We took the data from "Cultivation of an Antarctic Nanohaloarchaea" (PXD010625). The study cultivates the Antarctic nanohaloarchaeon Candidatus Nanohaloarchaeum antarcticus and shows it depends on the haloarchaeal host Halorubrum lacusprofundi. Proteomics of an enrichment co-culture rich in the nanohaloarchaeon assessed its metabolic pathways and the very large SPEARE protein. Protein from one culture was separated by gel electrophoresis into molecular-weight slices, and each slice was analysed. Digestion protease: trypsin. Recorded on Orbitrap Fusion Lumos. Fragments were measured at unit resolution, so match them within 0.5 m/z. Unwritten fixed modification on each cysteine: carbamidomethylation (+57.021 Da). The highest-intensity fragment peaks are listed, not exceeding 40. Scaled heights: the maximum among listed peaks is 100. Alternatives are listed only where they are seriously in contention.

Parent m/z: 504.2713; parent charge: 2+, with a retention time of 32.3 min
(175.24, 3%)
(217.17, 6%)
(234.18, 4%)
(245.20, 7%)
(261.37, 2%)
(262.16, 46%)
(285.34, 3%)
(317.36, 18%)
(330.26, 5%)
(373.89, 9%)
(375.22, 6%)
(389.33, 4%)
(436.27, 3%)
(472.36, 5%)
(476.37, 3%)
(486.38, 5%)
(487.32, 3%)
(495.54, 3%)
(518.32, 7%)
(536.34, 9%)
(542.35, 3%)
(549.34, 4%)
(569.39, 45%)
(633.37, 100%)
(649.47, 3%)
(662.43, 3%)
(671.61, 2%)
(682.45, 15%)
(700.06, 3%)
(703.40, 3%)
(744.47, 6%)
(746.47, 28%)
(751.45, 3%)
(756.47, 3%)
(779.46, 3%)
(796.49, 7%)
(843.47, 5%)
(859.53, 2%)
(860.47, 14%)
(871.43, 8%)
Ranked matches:
* FNLPM[Oxidation]TLR, 99%
PTMs: oxidation on M5; Calculated monoisotopic mass: 1006.5270 Da; Mass error: +1.1 ppm; Intensity explained: 65%; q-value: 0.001; Neutral mass: 1006.528 Da; Stretches of unproven order: T6-L7
What each peak is:
| m/z | ion |
|---|---|
| 175.24 | y1 |
| 389.33 | y3 |
| 536.34 | y4 |
| 633.37 | y5 |
| 317.36 | y5^2 |
| 746.47 | y6 |
| 373.89 | y6^2 |
| 860.47 | y7 |
| 262.16 | b2 |
| 375.22 | b3 |
| 472.36 | b4 |
| 518.32 | y4-H2O |
| 843.47 | y7-NH3 |
| 245.20 | b2-NH3 |
| 703.40 | b6-NH3 |
| 234.18 | a2 |